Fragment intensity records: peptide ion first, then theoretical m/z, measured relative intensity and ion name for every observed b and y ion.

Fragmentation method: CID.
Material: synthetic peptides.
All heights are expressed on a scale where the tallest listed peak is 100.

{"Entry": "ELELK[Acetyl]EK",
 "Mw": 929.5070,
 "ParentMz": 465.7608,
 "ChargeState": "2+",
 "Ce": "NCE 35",
 "data": [[147.113, 5, "y1"], [243.134, 12, "b2"], [276.155, 49, "y2"], [344.697, 22, "y5++"], [372.177, 3, "b3"], [446.261, 100, "y3"], [485.261, 2, "b4"], [559.345, 55, "y4"], [655.366, 1, "b5"], [688.388, 24, "y5"]]}

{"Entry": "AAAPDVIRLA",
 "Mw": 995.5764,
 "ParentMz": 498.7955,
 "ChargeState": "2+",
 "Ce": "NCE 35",
 "data": [[203.139, 2, "y2"], [214.119, 6, "b3"], [359.240, 5, "y3"], [392.240, 100, "y7++"], [397.730, 5, "b8++"], [426.198, 2, "b5"], [427.758, 51, "y8++"], [454.272, 11, "b9++"], [472.324, 9, "y4"], [525.267, 5, "b6"], [571.393, 2, "y5"], [638.351, 4, "b7"], [686.420, 2, "y6"], [783.472, 32, "y7"], [794.452, 4, "b8"], [854.509, 4, "y8"]]}

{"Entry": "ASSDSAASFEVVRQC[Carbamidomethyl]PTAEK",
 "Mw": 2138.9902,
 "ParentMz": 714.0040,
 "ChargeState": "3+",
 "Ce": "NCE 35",
 "data": [[361.135, 6, "b4"], [448.240, 7, "y4"], [495.245, 9, "y8++"], [519.205, 11, "b6"], [544.779, 2, "y9++"], [545.293, 6, "y5"], [590.242, 7, "b7"], [594.314, 4, "y10++"], [654.315, 4, "b13++"], [658.835, 11, "y11++"], [677.274, 4, "b8"], [705.324, 19, "y6"], [732.369, 19, "y12++"], [775.885, 43, "y13++"], [798.360, 2, "b15++"], [811.404, 93, "y14++"], [833.382, 2, "y7"], [846.922, 52, "y15++"], [890.438, 41, "y16++"], [947.952, 31, "y17++"], [953.385, 2, "b10"], [991.468, 100, "y18++"], [997.450, 2, "b19++"]]}

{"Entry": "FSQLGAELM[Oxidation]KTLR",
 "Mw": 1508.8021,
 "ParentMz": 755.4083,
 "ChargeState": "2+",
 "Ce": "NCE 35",
 "data": [[288.203, 6, "y2"], [363.166, 14, "b3"], [389.251, 16, "y3"], [453.758, 4, "y7++"], [476.250, 14, "b4"], [517.346, 22, "y4"], [533.272, 8, "b5"], [574.329, 14, "y10++"], [604.309, 6, "b6"], [611.810, 8, "b11++"], [638.358, 10, "y11++"], [664.381, 22, "y5"], [668.352, 12, "b12++"], [681.874, 18, "y12++"], [733.352, 73, "b7"], [777.465, 29, "y6"], [846.436, 6, "b8"], [906.508, 31, "y7"], [977.545, 35, "y8"], [993.471, 8, "b9"], [1034.566, 100, "y9"], [1121.566, 6, "b10"], [1147.650, 24, "y10"], [1222.614, 4, "b11"], [1335.698, 10, "b12"]]}

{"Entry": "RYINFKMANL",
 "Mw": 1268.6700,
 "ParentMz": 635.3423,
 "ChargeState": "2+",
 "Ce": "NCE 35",
 "data": [[246.145, 4, "y2"], [317.182, 4, "y3"], [320.172, 3, "b2"], [433.256, 8, "b3"], [448.222, 3, "y4"], [475.760, 3, "y8++"], [477.255, 9, "b7++"], [512.773, 25, "b8++"], [547.299, 25, "b4"], [557.292, 3, "y9++"], [569.795, 100, "b9++"], [576.317, 7, "y5"], [694.367, 21, "b5"], [723.386, 8, "y6"], [822.462, 22, "b6"], [953.503, 14, "b7"], [1024.540, 16, "b8"], [1113.576, 2, "y9"], [1138.583, 2, "b9"]]}

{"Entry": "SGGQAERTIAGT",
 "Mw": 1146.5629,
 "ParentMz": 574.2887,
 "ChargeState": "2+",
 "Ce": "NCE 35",
 "data": [[177.087, 3, "y2"], [248.124, 7, "y3"], [330.141, 2, "b4"], [343.664, 3, "b7++"], [361.208, 4, "y4"], [394.188, 2, "b8++"], [401.178, 5, "b5"], [450.730, 20, "b9++"], [462.256, 5, "y5"], [473.751, 5, "y9++"], [486.249, 73, "b10++"], [514.760, 59, "b11++"], [530.221, 9, "b6"], [530.773, 3, "y11++"], [618.357, 16, "y6"], [686.322, 12, "b7"], [747.400, 21, "y7"], [787.369, 12, "b8"], [818.437, 10, "y8"], [900.453, 100, "b9"], [971.490, 47, "b10"], [1028.512, 6, "b11"]]}

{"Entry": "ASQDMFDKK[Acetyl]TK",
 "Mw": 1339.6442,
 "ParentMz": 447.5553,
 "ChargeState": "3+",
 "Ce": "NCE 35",
 "data": [[159.076, 9, "b2"], [273.684, 8, "y4++"], [331.198, 2, "y5++"], [402.162, 1, "b4"], [404.732, 3, "y6++"], [418.266, 1, "y3"], [470.252, 9, "y7++"], [527.766, 28, "y8++"], [533.202, 1, "b5"], [591.795, 100, "y9++"], [597.777, 1, "b10++"], [635.311, 48, "y10++"], [661.388, 1, "y5"]]}

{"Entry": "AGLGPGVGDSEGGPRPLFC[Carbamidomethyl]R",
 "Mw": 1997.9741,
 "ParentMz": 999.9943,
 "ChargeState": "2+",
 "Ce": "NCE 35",
 "data": [[335.150, 2, "y2"], [482.218, 3, "y3"], [552.314, 4, "b7"], [595.302, 2, "y4"], [609.336, 1, "b8"], [638.317, 100, "y11++"], [692.355, 30, "y5"], [695.830, 4, "y12++"], [724.362, 11, "b9"], [773.875, 2, "y14++"], [802.386, 2, "y15++"], [811.394, 1, "b10"], [832.923, 1, "b18++"], [848.456, 2, "y6"], [850.912, 15, "y16++"], [879.423, 14, "y17++"], [912.939, 2, "b19++"], [935.965, 13, "y18++"], [940.437, 5, "b11"], [945.509, 7, "y7"], [964.476, 3, "y19++"], [1059.552, 17, "y9"], [1188.594, 1, "y10"], [1275.626, 35, "y11"], [1307.634, 14, "b15"], [1517.771, 2, "b17"], [1664.839, 1, "b18"], [1824.870, 4, "b19"]]}

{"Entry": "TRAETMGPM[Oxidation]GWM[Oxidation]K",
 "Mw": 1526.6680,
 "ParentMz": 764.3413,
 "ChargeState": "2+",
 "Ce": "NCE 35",
 "data": [[258.156, 8, "b2"], [294.148, 6, "y2"], [329.193, 4, "b3"], [345.666, 2, "b6++"], [374.176, 8, "b7++"], [391.172, 10, "y6++"], [419.683, 2, "y7++"], [458.236, 29, "b4"], [480.228, 4, "y3"], [485.203, 4, "y8++"], [496.220, 2, "b9++"], [524.731, 4, "b10++"], [535.727, 6, "y9++"], [537.249, 12, "y4"], [559.283, 15, "b5"], [600.248, 12, "y10++"], [617.771, 27, "b11++"], [635.767, 15, "y11++"], [684.284, 6, "y5"], [690.324, 33, "b6"], [691.289, 40, "b12++"], [713.817, 2, "y12++"], [747.345, 100, "b7"], [781.337, 6, "y6"], [838.359, 15, "y7"], [844.398, 8, "b8"], [969.399, 8, "y8"], [991.434, 17, "b9"], [1048.455, 8, "b10"], [1070.447, 12, "y9"], [1234.534, 23, "b11"], [1270.526, 6, "y11"], [1381.570, 15, "b12"]]}

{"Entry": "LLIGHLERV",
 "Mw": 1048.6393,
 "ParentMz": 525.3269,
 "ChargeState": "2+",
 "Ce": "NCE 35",
 "data": [[227.175, 20, "b2"], [274.187, 5, "y2"], [327.190, 19, "y5++"], [340.259, 3, "b3"], [355.701, 14, "y6++"], [397.281, 3, "b4"], [403.230, 14, "y3"], [412.243, 100, "y7++"], [466.787, 25, "b8++"], [468.785, 21, "y8++"], [516.314, 44, "y4"], [534.340, 5, "b5"], [647.424, 6, "b6"], [653.373, 16, "y5"], [710.394, 48, "y6"], [776.466, 3, "b7"], [823.478, 30, "y7"]]}

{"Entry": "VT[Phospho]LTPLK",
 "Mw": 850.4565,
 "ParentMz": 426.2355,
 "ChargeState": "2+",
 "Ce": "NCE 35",
 "data": [[147.113, 18, "y1"], [260.197, 7, "y2"], [281.090, 30, "b2"], [286.194, 6, "y5++"], [357.250, 75, "y3"], [394.174, 17, "b3"], [458.297, 43, "y4"], [495.221, 26, "b4"], [571.381, 100, "y5"], [592.274, 4, "b5"], [705.358, 13, "b6"], [752.395, 42, "y6"]]}

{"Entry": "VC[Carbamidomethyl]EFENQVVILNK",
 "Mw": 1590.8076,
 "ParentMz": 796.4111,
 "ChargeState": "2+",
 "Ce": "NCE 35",
 "data": [[260.106, 13, "b2"], [261.156, 29, "y2"], [374.240, 65, "y3"], [389.149, 21, "b3"], [407.263, 2, "y7++"], [487.324, 100, "y4"], [528.806, 6, "y9++"], [536.217, 17, "b4"], [586.392, 48, "y5"], [602.340, 6, "y10++"], [665.260, 29, "b5"], [666.862, 13, "y11++"], [685.461, 21, "y6"], [746.877, 17, "y12++"], [779.303, 50, "b6"], [813.519, 8, "y7"], [907.361, 19, "b7"], [927.562, 40, "y8"], [1006.430, 27, "b8"], [1056.605, 40, "y9"], [1105.498, 73, "b9"], [1203.673, 46, "y10"], [1218.582, 77, "b10"], [1331.666, 46, "b11"], [1332.716, 77, "y11"], [1445.709, 13, "b12"]]}

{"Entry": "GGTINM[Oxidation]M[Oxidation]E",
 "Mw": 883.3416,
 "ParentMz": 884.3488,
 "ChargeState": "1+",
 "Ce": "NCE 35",
 "data": [[295.096, 10, "y2"], [442.131, 40, "y3"], [443.225, 2, "b5"], [556.174, 100, "y4"], [590.260, 14, "b6"], [669.258, 24, "y5"], [737.296, 20, "b7"], [770.306, 18, "y6"]]}